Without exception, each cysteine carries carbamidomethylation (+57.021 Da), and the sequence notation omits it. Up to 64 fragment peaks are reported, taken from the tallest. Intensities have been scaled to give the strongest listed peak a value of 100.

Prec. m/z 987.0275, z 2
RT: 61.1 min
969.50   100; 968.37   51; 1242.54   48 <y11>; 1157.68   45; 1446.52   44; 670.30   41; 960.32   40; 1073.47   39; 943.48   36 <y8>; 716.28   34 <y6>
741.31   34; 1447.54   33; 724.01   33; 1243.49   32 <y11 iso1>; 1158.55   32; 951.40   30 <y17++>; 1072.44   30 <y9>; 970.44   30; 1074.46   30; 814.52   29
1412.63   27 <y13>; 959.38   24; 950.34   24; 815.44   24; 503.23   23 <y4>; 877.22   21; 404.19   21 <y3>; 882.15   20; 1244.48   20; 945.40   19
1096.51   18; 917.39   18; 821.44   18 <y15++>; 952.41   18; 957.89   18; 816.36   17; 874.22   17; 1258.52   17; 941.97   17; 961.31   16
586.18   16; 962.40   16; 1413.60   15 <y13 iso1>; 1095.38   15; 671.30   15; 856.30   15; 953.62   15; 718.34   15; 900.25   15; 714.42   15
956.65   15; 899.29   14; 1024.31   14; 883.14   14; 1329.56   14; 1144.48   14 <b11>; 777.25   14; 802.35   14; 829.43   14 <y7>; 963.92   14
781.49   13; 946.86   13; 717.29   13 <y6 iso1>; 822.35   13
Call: APYTQGLGLENINVVTQR
Reliability: high, 99%
Runners-up: none found
Error: +1.3 ppm | Explained intensity: 23% | Residues whose order the peaks leave open: P2-Y3, T4-Q5, G6-L7, G8-L9, N13-V14, T16-R18

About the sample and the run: Protease: trypsin. MS/MS fragmentation: CID. The fragment scans are low resolution (about ±0.5 m/z).